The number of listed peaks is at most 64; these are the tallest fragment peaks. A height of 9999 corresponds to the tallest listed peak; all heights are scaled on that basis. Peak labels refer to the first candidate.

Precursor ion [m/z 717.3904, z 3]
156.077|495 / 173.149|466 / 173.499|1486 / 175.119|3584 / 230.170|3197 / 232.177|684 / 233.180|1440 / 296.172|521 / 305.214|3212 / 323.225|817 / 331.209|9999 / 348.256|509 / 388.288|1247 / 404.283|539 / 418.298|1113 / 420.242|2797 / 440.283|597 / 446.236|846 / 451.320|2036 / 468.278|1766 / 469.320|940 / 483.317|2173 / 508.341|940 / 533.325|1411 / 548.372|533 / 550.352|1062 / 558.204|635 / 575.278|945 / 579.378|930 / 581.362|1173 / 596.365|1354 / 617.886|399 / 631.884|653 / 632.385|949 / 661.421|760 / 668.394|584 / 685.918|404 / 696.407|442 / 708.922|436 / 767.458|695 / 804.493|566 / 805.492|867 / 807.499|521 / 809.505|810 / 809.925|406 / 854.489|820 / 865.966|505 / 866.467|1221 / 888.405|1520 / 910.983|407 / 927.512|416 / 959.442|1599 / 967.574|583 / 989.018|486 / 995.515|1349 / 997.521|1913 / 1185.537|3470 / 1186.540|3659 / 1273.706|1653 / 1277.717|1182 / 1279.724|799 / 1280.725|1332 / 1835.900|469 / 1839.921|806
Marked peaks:
331.21 y3
1186.54 y11 13C
175.12 y1
1185.54 y11
305.21 tag ion
420.24 b1
483.32 b3++
959.44 y9
888.41 y8
533.33 b2
596.37 b5++
632.39 b6++ 13C
575.28 y5
446.24 y4
631.88 b6++
558.20 int PSEED
865.97 y13++
Top candidate: (+304.21)-DLK(+304.21)PEAPSEEDGVR
Reliability: firm, 99%
Also possible: -
Modified residues: a TMTpro tag on the N-terminus and a TMTpro tag on K3
Monoisotopic mass: 2149.1512 Da
Precursor error: -0.9 ppm
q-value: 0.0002
Source protein: HECT-type E3 ubiquitin transferase (Hecw1, A6K9C4)
Taxon: Rattus norvegicus

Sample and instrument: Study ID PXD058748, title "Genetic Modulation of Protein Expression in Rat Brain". The sample was sourced from Rattus norvegicus. Recorded for this sample: material: whole brain. Peptides were generated by digestion with trypsin. Fragmentation by HCD; spectra measured on Orbitrap Fusion.